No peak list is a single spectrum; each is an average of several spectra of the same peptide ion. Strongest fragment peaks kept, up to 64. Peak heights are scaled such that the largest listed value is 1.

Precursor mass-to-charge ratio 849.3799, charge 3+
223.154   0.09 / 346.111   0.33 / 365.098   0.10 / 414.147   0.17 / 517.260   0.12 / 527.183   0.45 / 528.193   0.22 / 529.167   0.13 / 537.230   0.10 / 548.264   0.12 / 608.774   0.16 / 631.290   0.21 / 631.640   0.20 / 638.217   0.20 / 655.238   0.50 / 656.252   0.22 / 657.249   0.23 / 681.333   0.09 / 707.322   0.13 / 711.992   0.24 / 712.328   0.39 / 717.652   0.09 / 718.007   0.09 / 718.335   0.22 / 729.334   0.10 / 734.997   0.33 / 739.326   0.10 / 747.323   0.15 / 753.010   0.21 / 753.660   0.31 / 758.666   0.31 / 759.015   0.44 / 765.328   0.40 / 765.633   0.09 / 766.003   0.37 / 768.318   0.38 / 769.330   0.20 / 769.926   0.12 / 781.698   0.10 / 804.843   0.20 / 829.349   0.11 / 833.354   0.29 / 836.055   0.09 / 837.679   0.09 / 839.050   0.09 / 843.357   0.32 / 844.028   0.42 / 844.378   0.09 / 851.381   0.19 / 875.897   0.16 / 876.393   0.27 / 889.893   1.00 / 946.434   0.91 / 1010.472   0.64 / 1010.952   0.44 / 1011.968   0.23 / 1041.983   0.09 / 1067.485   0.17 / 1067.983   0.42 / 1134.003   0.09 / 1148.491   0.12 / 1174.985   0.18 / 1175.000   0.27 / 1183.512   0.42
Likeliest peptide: HLEIVEEDNHYNDGLLQNC[Carbamidomethyl]AY
Match confidence: 90%
PTMs: carbamidomethylation on C19
Theoretical neutral mass: 2545.1180 Da
Ions assigned: 223.154 a2, 346.111 int NC[Carbamidomethyl]A, 527.183 y4, 528.193 y4 M+1, 608.774 b10(2+), 638.217 y5-NH3, 655.238 y5, 656.252 y5 M+1, 747.323 b12(2+), 768.318 y6, 769.330 y6 M+1, 804.843 b13(2+), 833.354 b14(2+), 843.357 precursor-H2O(3+), 889.893 b15(2+), 946.434 b16(2+), 1010.472 b17(2+), 1067.485 b18(2+), 1067.983 b18(2+) M+1, 1148.491 y19(2+)

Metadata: The sample is from Zea mays. The experiment used CID for fragmentation.